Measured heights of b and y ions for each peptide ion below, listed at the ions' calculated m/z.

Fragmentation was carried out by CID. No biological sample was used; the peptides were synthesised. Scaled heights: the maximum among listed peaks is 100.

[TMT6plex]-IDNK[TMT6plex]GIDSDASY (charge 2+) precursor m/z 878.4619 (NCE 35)
'343.254': 2 <b1>
'458.281': 18 <b2>
'550.347': 6 <b6^2>
'572.324': 3 <b3>
'607.861': 48 <b7^2>
'651.377': 2 <b8^2>
'708.890': 100 <b9^2>
'744.409': 19 <b10^2>
'770.320': 4 <y7>
'787.925': 18 <b11^2>
'929.582': 2 <b4>
'986.604': 2 <b5>
'1099.688': 2 <b6>
'1184.600': 1 <y9>
'1214.714': 2 <b7>
'1298.643': 11 <y10>
'1413.670': 2 <y11>

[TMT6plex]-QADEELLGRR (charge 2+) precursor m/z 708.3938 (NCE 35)
'331.220': 3 <y2>
'358.229': 7 <b1>
'388.242': 3 <y3>
'429.266': 8 <b2>
'436.751': 4 <y7^2>
'501.326': 1 <y4>
'529.783': 5 <y9^2>
'544.293': 100 <b3>
'614.410': 18 <y5>
'621.338': 25 <b9^2>
'673.335': 27 <b4>
'743.452': 15 <y6>
'802.378': 17 <b5>
'872.495': 59 <y7>
'915.462': 9 <b6>
'987.522': 2 <y8>
'1028.546': 8 <b7>
'1058.559': 5 <y9>
'1085.568': 11 <b8>
'1241.669': 76 <b9>

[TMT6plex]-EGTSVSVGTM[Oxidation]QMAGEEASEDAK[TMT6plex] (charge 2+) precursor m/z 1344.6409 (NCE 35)
'376.276': 4 <y1>
'416.234': 4 <b2>
'447.313': 73 <y2>
'517.282': 12 <b3>
'562.340': 34 <y3>
'604.314': 34 <b4>
'691.382': 12 <y4>
'703.382': 66 <b5>
'747.851': 4 <y12^2>
'778.414': 38 <y5>
'790.414': 52 <b6>
'821.369': 4 <y13^2>
'849.452': 52 <y6>
'871.892': 46 <y14^2>
'889.483': 66 <b7>
'946.504': 27 <b8>
'949.937': 7 <y16^2>
'978.494': 36 <y7>
'993.453': 7 <y17^2>
'1042.988': 2 <y18^2>
'1047.552': 36 <b9>
'1086.504': 14 <y19^2>
'1107.537': 21 <y8>
'1137.027': 4 <y20^2>
'1164.558': 100 <y9>
'1165.538': 21 <y21^2>
'1194.587': 12 <b10>
'1235.595': 89 <y10>
'1322.646': 30 <b11>
'1366.636': 21 <y11>
'1453.686': 23 <b12>
'1494.694': 18 <y12>
'1524.724': 36 <b13>
'1581.745': 5 <b14>
'1641.730': 11 <y13>
'1710.788': 16 <b15>
'1742.777': 5 <y14>
'1799.799': 55 <y15>
'1839.830': 21 <b16>
'1898.867': 9 <y16>
'1910.867': 9 <b17>
'1985.899': 32 <y17>

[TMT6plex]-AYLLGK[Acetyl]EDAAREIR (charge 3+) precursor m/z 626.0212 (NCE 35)
'288.203': 25 <y2>
'301.207': 2 <b1>
'358.214': 20 <y6^2>
'415.728': 5 <y7^2>
'417.246': 2 <y3>
'464.271': 4 <b2>
'577.355': 8 <b3>
'593.812': 3 <y10^2>
'650.354': 2 <y11^2>
'690.439': 8 <b4>
'706.896': 3 <y12^2>
'715.421': 2 <y6>
'730.409': 10 <b11^2>
'747.460': 3 <b5>
'788.428': 7 <y13^2>
'794.930': 100 <b12^2>
'851.472': 10 <b13^2>
'917.566': 3 <b6>
'1046.608': 3 <b7>
'1161.635': 11 <b8>

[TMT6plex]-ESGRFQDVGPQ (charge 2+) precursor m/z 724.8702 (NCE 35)
'244.129': 7 <y2>
'301.151': 13 <y3>
'359.213': 9 <b1>
'400.219': 6 <y4>
'403.722': 5 <b5^2>
'446.245': 4 <b2>
'467.751': 8 <b6^2>
'473.741': 15 <y8^2>
'502.251': 5 <y9^2>
'503.266': 15 <b3>
'515.246': 6 <y5>
'525.264': 100 <b7^2>
'545.767': 4 <y10^2>
'574.799': 15 <b8^2>
'603.309': 18 <b9^2>
'643.305': 17 <y6>
'651.836': 17 <b10^2>
'659.367': 18 <b4>
'790.373': 12 <y7>
'806.436': 11 <b5>
'934.494': 9 <b6>
'946.474': 4 <y8>
'1003.496': 22 <y9>
'1049.521': 15 <b7>
'1090.528': 10 <y10>
'1148.590': 10 <b8>
'1205.611': 9 <b9>

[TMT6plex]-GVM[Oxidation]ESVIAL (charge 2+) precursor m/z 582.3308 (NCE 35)
'203.139': 22 <y2>
'316.223': 22 <y3>
'415.292': 33 <y4>
'502.324': 22 <y5>
'848.439': 100 <b6>
'961.523': 78 <b7>

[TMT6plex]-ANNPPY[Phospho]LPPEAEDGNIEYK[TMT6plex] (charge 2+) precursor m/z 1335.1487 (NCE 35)
'376.276': 3 <y1>
'415.250': 8 <b2>
'529.293': 62 <b3>
'539.339': 11 <y2>
'626.346': 6 <b4>
'668.382': 9 <y3>
'723.399': 2 <b5>
'781.466': 6 <y4>
'795.896': 2 <y12^2>
'895.509': 3 <y5>
'952.530': 92 <y6>
'966.428': 16 <b6>
'973.953': 1 <y14^2>
'1022.479': 3 <y15^2>
'1067.557': 14 <y7>
'1071.006': 16 <y16^2>
'1079.512': 89 <b7>
'1128.027': 2 <y17^2>
'1176.565': 6 <b8>
'1185.049': 2 <y18^2>
'1196.600': 7 <y8>
'1267.637': 18 <y9>
'1273.618': 7 <b9>
'1396.679': 3 <y10>
'1402.661': 10 <b10>
'1473.698': 3 <b11>
'1493.732': 7 <y11>
'1590.785': 100 <y12>
'1602.740': 8 <b12>
'1703.869': 9 <y13>
'1717.767': 35 <b13>
'1774.789': 1 <b14>
'1888.832': 2 <b15>
'1946.899': 3 <y14>

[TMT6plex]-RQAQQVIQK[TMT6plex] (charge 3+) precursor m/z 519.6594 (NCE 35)
'252.671': 2 <y2^2>
'257.669': 4 <b2^2>
'293.187': 4 <b3^2>
'309.213': 5 <y3^2>
'357.216': 13 <b4^2>
'358.747': 3 <y4^2>
'376.276': 43 <y1>
'386.271': 8 <b1>
'421.246': 59 <b5^2>
'422.776': 6 <y5^2>
'470.780': 95 <b6^2>
'486.806': 37 <y6^2>
'504.334': 100 <y2>
'527.322': 15 <b7^2>
'585.367': 5 <b3>
'586.353': 3 <y8^2>
'591.351': 26 <b8^2>
'617.418': 57 <y3>
'713.426': 6 <b4>
'716.487': 13 <y4>
'841.484': 6 <b5>
'844.545': 3 <y5>
'940.553': 9 <b6>
'1053.637': 4 <b7>

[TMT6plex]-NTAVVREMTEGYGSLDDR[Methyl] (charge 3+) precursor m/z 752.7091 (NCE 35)
'304.162': 17 <y2>
'344.213': 2 <b1>
'435.772': 1 <b6^2>
'445.261': 1 <b2>
'500.293': 1 <b7^2>
'516.298': 2 <b3>
'565.813': 1 <b8^2>
'615.366': 7 <b4>
'616.337': 4 <b9^2>
'619.305': 1 <y5>
'676.326': 6 <y6>
'680.858': 13 <b10^2>
'693.796': 1 <y12^2>
'709.369': 5 <b11^2>
'714.435': 6 <b5>
'771.846': 3 <y13^2>
'790.901': 3 <b12^2>
'819.411': 4 <b13^2>
'821.380': 1 <y14^2>
'839.389': 2 <y7>
'862.927': 6 <b14^2>
'896.411': 8 <y8>
'906.433': 5 <y16^2>
'919.469': 3 <b15^2>
'956.957': 2 <y17^2>
'976.983': 100 <b16^2>
'1025.453': 4 <y9>
'1034.496': 29 <b17^2>
'1126.501': 1 <y10>
'1257.542': 1 <y11>

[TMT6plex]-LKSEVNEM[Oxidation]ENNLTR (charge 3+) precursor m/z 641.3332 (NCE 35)
'276.167': 58 <y2>
'279.694': 1 <b3^2>
'309.172': 1 <y5^2>
'343.254': 4 <b1>
'344.216': 13 <b4^2>
'373.693': 6 <y6^2>
'389.251': 39 <y3>
'393.750': 37 <b5^2>
'447.211': 28 <y7^2>
'450.771': 18 <b6^2>
'471.349': 49 <b2>
'503.294': 44 <y4>
'511.732': 17 <y8^2>
'515.293': 49 <b7^2>
'558.381': 20 <b3>
'568.754': 96 <y9^2>
'588.810': 37 <b8^2>
'617.337': 77 <y5>
'618.288': 89 <y10^2>
'653.332': 20 <b9^2>
'682.809': 7 <y11^2>
'687.424': 79 <b4>
'710.353': 30 <b10^2>
'726.325': 15 <y12^2>
'746.379': 94 <y6>
'767.374': 41 <b11^2>
'786.492': 100 <b5>
'790.373': 3 <y13^2>
'823.917': 83 <b12^2>
'874.440': 49 <b13^2>
'893.415': 86 <y7>
'900.535': 34 <b6>
'1022.457': 37 <y8>
'1029.578': 11 <b7>
'1136.500': 44 <y9>
'1176.613': 3 <b8>
'1235.568': 6 <y10>

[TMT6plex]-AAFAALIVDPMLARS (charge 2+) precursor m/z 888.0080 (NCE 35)
'301.207': 2 <b1>
'372.244': 4 <b2>
'519.313': 6 <b3>
'590.350': 9 <b4>
'661.387': 17 <b5>
'674.365': 100 <y6>
'774.471': 26 <b6>
'789.392': 2 <y7>
'835.487': 3 <b14^2>
'986.624': 8 <b8>
'1001.545': 5 <y9>
'1101.651': 59 <b9>
'1114.629': 4 <y10>
'1185.666': 4 <y11>
'1256.703': 3 <y12>
'1403.771': 2 <y13>
'1474.809': 2 <y14>

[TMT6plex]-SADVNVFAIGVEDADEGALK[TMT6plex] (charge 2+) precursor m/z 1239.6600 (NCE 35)
'376.276': 9 <y1>
'388.239': 3 <b2>
'489.360': 9 <y2>
'503.266': 42 <b3>
'560.397': 4 <y3>
'602.335': 15 <b4>
'617.418': 20 <y4>
'716.378': 46 <b5>
'746.461': 43 <y5>
'815.446': 51 <b6>
'861.488': 9 <y6>
'932.525': 54 <y7>
'962.514': 51 <b7>
'1033.552': 82 <b8>
'1047.552': 19 <y8>
'1146.636': 69 <b9>
'1176.595': 27 <y9>
'1203.657': 17 <b10>
'1275.663': 11 <y10>
'1302.725': 15 <b11>
'1332.684': 100 <y11>
'1431.768': 9 <b12>
'1445.769': 35 <y12>
'1516.806': 34 <y13>
'1546.795': 26 <b13>
'1617.832': 4 <b14>
'1663.874': 35 <y14>
'1732.859': 19 <b15>
'1762.943': 6 <y15>
'1861.902': 6 <b16>
'1876.985': 10 <y16>
'1918.923': 2 <b17>
'1976.054': 13 <y17>
'1989.960': 4 <b18>